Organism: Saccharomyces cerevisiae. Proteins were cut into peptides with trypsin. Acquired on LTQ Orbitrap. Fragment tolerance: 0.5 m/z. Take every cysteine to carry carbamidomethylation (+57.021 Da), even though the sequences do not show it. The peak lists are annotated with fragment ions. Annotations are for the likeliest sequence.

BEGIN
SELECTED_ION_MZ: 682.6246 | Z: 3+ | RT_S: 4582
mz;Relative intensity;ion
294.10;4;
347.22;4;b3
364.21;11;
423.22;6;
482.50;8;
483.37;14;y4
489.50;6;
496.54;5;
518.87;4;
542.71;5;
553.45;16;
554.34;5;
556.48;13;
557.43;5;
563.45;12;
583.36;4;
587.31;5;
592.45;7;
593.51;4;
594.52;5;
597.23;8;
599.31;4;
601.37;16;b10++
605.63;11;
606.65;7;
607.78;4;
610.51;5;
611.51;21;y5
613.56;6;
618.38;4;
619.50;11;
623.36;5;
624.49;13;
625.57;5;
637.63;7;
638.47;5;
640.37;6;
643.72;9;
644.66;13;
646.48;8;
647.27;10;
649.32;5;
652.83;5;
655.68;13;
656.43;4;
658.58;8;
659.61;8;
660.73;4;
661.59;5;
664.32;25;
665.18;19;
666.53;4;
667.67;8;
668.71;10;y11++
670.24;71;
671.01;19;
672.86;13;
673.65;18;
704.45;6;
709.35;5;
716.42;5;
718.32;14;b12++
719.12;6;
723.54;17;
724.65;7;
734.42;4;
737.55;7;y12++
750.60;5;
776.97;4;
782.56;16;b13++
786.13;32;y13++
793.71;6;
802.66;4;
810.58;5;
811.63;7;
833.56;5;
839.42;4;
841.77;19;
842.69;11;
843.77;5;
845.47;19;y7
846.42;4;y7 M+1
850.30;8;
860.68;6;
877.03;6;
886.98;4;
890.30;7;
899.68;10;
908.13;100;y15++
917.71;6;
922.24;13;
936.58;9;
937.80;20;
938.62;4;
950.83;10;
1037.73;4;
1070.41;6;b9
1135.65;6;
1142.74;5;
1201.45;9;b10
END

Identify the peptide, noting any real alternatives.
1. ACDEPHWSSMYAQLCGK[+6.0201] (prob. 99%)

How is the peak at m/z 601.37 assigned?
Ion: b10++. m/z: 601.37. Corresponds to the first 10 residues (ACDEPHWSSM), charge 2+.

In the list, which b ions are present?
b3, b9, b10, b12 and b13.

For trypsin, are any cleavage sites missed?
It has none.

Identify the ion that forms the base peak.
m/z 908.13: y15++, the last 15 residues (DEPHWSSMYAQLCGK), charge 2+.